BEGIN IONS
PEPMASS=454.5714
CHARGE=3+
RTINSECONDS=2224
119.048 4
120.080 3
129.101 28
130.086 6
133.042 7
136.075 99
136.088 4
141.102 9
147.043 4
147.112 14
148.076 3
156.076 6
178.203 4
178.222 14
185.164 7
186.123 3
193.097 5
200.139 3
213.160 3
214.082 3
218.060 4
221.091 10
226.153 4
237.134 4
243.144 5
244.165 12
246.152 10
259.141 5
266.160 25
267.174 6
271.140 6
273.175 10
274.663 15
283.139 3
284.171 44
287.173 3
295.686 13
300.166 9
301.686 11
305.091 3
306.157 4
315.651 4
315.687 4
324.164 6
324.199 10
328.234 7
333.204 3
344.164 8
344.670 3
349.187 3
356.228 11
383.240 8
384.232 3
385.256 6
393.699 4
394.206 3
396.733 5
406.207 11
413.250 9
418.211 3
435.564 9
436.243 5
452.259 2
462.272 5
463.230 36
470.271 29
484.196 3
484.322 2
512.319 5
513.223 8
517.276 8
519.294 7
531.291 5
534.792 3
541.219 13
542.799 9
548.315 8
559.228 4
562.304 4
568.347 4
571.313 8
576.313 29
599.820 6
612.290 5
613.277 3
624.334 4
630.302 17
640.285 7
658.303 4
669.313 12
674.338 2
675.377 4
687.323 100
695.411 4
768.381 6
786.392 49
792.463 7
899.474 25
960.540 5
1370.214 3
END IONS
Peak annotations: 147.112 y1 +K; 284.171 y2 +H; 383.240 y3 +V; 470.271 y4 +S; 630.302 y5 +C(+57.02); 315.651 y5++; 687.323 y6 +G; 344.164 y6++; 786.392 y7 +V; 393.699 y7++; 899.474 y8 +I; 571.313 y9++ +K(+114.04); 599.820 y10++ +G; 221.091 b2 +YG; 463.230 b3 +K(+114.04); 576.313 b4 +I; 675.377 b5 +V; 129.101 y1-H2O; 130.086 y1-NH3; 266.160 y2-H2O; 452.259 y4-H2O; 612.290 y5-H2O; 613.277 y5-NH3; 669.313 y6-H2O; 768.381 y7-H2O; 562.304 y9-H2O++; 193.097 a2; 548.315 a4; 185.164 internal IV-CO; 213.160 internal IV; 218.060 internal GC(+57.02); 237.134 internal VH; 300.166 internal GK(+114.04); 305.091 internal GC(+57.02)S; 306.157 internal SVH-H2O; 324.164 internal SVH; 328.234 internal K(+114.04)I-CO; 356.228 internal K(+114.04)I; 413.250 internal GK(+114.04)I; 484.196 internal C(+57.02)SVH; 512.319 internal GK(+114.04)IV; 133.042 immonium C(cam); 136.075 immonium Y
What it could be:
#1 YGK(+114.04)IVGC(+57.02)SVHK	almost certain, 99%
PTMs: a diglycine remnant of ubiquitin on K3 and carbamidomethylation on C7
Calculated monoisotopic mass: 1360.6922 Da
Mass error: +0.2 ppm
Intensity explained: 67%
Backbone bonds with an ion: 10 of 10
Neutral mass: 1360.692 Da
Residues the ladder does not order: none

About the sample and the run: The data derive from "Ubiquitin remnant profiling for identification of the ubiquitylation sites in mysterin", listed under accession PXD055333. Sample species: Homo sapiens. Peptides were generated by digestion with trypsin. MS2 spectra: HCD, acquired on Orbitrap Fusion Lumos.